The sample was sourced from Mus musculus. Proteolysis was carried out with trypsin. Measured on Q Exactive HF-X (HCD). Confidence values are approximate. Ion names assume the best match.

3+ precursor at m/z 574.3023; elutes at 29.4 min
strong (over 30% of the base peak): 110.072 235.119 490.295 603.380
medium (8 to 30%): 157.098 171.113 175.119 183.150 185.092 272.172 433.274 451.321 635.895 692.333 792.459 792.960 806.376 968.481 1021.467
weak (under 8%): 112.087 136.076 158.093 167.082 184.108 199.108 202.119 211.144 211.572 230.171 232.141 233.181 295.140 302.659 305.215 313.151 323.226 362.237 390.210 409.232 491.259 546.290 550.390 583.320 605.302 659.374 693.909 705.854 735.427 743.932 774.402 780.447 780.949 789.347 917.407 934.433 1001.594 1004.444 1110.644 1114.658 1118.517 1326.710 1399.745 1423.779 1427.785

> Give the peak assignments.
112.087: imm(R-NH3)
158.093: y1-NH3
175.119: y1
232.141: y2
295.140: int PSQ-H2O
305.215: tag ion
313.151: int PSQ
362.237: b1
390.210: y4
433.274: b2
490.295: b3
491.259: y5
603.380: b4
605.302: y6
692.333: y7
789.347: y8-NH3
806.376: y8
917.407: y9-NH3
934.433: y9
1004.444: y10-NH3
1021.467: y10
1118.517: y11

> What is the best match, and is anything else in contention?
(tmtpro)-GAGLPSQNSNTGTGR
Estimated confidence: confident